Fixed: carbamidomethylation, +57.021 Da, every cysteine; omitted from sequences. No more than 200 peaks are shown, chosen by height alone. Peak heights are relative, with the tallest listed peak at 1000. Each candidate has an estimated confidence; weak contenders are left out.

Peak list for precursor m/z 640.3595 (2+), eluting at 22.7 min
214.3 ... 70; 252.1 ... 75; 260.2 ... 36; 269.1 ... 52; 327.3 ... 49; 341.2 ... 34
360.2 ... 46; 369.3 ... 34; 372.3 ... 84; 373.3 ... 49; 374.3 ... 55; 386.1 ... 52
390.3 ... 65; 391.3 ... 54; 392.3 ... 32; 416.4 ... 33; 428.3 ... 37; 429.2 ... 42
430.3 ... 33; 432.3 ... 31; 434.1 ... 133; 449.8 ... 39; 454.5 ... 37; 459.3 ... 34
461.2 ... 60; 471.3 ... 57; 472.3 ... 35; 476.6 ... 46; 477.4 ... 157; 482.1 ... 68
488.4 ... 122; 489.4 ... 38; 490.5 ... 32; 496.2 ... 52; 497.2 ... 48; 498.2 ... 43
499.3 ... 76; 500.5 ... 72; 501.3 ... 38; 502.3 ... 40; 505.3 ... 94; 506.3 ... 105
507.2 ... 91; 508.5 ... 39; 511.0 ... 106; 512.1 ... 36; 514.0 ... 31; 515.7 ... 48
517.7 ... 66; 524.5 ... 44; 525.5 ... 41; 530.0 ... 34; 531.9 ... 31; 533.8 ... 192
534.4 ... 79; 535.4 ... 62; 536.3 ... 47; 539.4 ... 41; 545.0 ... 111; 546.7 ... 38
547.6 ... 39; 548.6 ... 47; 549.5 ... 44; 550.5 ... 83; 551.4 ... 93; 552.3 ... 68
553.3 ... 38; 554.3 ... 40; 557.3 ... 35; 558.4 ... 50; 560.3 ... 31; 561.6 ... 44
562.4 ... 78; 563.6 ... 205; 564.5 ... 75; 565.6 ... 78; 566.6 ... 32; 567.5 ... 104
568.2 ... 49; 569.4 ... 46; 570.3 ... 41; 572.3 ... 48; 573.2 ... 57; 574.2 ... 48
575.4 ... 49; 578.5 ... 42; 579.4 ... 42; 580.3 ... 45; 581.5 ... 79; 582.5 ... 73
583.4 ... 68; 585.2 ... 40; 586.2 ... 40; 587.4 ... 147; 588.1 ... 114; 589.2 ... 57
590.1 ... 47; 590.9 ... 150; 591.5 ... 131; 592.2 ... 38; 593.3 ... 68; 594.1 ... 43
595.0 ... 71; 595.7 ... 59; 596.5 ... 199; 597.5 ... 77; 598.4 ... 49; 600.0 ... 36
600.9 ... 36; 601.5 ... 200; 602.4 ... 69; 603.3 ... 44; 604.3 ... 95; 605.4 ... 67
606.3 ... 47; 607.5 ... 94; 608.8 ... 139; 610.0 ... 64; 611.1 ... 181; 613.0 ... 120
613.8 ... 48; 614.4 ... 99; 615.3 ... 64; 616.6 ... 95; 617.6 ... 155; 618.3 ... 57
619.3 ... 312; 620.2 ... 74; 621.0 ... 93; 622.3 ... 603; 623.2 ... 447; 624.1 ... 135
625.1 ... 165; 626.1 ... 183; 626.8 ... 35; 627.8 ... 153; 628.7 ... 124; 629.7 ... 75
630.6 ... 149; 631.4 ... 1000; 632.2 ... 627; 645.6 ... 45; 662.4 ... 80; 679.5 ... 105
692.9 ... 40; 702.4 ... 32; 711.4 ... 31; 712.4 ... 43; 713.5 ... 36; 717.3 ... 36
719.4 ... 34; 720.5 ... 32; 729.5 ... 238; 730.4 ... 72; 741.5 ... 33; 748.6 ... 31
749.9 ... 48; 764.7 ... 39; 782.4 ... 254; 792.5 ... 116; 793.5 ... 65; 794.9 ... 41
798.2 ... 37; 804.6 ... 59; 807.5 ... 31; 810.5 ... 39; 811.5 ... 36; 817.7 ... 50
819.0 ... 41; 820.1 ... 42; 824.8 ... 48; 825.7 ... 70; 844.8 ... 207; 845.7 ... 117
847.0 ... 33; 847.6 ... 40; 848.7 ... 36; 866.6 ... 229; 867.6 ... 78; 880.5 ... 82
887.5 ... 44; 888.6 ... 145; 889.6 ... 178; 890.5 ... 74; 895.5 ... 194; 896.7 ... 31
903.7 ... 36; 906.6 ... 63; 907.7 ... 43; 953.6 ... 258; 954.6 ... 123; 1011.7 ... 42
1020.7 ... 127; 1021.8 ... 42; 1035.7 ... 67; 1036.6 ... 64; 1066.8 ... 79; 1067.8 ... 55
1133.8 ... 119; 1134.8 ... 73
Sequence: VNLSHQLNNIK (confident)
PTMs: none
Monoisotopic mass: 1278.7044 Da
From protein: ATPase family AAA domain-containing protein 5 (ATAD5, Q96QE3)
Location: 117-127
Organism: Homo sapiens
Stretches of unproven order: none
Fragment ions: 260.2 is y2, 374.3 is y3, 488.4 is y4, 601.5 is y5, 729.5 is y6, 866.6 is y7, 434.1 is y7 2+, 953.6 is y8, 477.4 is y8 2+, 590.9 is y10 2+, 214.3 is b2, 327.3 is b3, 551.4 is b5, 679.5 is b6, 792.5 is b7, 906.6 is b8, 1020.7 is b9, 1133.8 is b10, 662.4 is b6-NH3, 888.6 is b8-H2O, 889.6 is b8-NH3, 631.4 is prec-H2O 2+, 489.4 is y4 isotope, 602.4 is y5 isotope, 730.4 is y6 isotope, 793.5 is b7 isotope, 867.6 is y7 isotope, 890.5 is b8-NH3 isotope, 907.7 is b8 isotope, 954.6 is y8 isotope, 1021.8 is b9 isotope, 1134.8 is b10 isotope

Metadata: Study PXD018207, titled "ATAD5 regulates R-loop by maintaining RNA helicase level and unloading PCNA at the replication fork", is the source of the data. Biological source: Homo sapiens. Sample details: strain: HEK293T; material: nuclear extract; treatment: bait Strep-tagII-ATAD5; extract: Strep-Tactin pull-down. Digestion enzyme: trypsin. Fragmentation was carried out by CID, with Orbitrap Fusion Lumos as the instrument. The fragment scans are low resolution (about ±0.5 m/z).